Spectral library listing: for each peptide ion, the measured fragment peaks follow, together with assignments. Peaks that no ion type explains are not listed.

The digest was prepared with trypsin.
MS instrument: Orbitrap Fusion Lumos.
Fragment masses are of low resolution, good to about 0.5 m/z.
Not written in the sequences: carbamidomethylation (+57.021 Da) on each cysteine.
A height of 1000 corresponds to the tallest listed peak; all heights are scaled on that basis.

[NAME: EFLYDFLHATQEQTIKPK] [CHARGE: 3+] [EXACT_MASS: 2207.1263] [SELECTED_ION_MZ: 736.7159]
(244.17,155) [y2]
(249.18,202) [a2]
(277.18,136) [b2]
(390.29,183) [b3]
(641.12,244) [y11^2+]
(650.40,306) [b5-H2O]
(714.57,131) [y6]
(771.13,207) [y13^2+]
(828.66,580) [y14^2+]
(910.24,1000) [y15^2+ or b15-H2O^2+]
(966.77,490) [y16^2+]
(1072.64,198) [y9]
(1143.70,220) [y10]
(1280.75,156) [y11]
Chance of being right: 99%

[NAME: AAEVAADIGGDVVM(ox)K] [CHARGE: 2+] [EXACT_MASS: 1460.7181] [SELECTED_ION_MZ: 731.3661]
(272.15,577) [b3]
(343.24,234) [a4]
(371.17,323) [b4]
(414.28,209) [a5]
(442.30,209) [b5]
(600.36,163) [a7]
(628.39,199) [b7]
(664.38,240) [y6]
(713.47,200) [a8]
(721.44,800) [y7]
(741.46,193) [b8]
(798.54,237) [b9]
(834.50,405) [y8]
(949.44,633) [y9]
(970.60,170) [b11]
(1020.55,792) [y10]
(1091.59,1000) [y11]
(1190.73,252) [y12]
Chance of being right: 99%

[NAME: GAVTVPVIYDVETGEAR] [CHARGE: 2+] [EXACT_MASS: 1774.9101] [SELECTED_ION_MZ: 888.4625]
(246.25,17) [y2]
(311.17,135) [b4-H2O]
(329.19,38) [b4]
(410.35,67) [b5-H2O]
(533.22,28) [y5]
(674.94,37) [y12^2+]
(761.44,65) [y7]
(876.53,33) [y8]
(1039.51,113) [y9]
(1152.59,102) [y10]
(1251.75,27) [y11]
(1330.62,28) [y12-H2O]
(1348.71,1000) [y12]
(1447.87,31) [y13]
(1548.78,34) [y14]
Chance of being right: 99%

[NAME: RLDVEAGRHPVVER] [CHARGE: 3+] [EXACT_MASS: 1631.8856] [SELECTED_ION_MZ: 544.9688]
(385.25,306) [b3]
(511.04,859) [y9^2+]
(599.39,315) [y5]
(613.38,425) [b5]
(624.75,613) [y11^2+]
(682.60,235) [y12^2+]
(730.13,1000) [b13^2+]
(736.51,403) [y6]
(739.03,599) [y13^2+]
Chance of being right: 99%

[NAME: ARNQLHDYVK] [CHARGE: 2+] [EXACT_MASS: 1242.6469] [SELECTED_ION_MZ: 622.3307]
(246.28,78) [y2]
(360.91,59) [b6^2+]
(409.28,237) [y3]
(418.38,733) [b7^2+]
(499.93,1000) [b8^2+ or y8-H2O^2+]
(524.39,113) [y4]
(549.45,375) [b9^2+]
(583.45,145) [b5]
(613.21,374) [parent-H2O^2+]
(661.37,80) [y5]
(720.37,211) [b6]
(818.46,161) [b7-NH3]
(835.49,470) [b7]
(998.54,239) [b8]
(1016.66,51) [y8]
(1069.67,114) [a9]
(1097.66,247) [b9]
Chance of being right: 99%

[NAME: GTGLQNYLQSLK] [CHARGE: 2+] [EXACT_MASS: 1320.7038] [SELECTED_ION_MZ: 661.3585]
(198.12,137) [b3-H2O]
(301.23,175) [a4]
(347.32,238) [y3]
(458.34,168) [y4-NH3]
(475.39,275) [y4]
(497.50,138) [y8^2+]
(588.43,358) [y5]
(652.57,406) [parent-H2O^2+]
(751.48,358) [y6]
(848.51,140) [y7-NH3]
(865.52,925) [y7]
(976.56,443) [y8-NH3]
(993.58,1000) [y8]
(1106.70,145) [y9]
(1163.70,314) [y10]
Chance of being right: 99%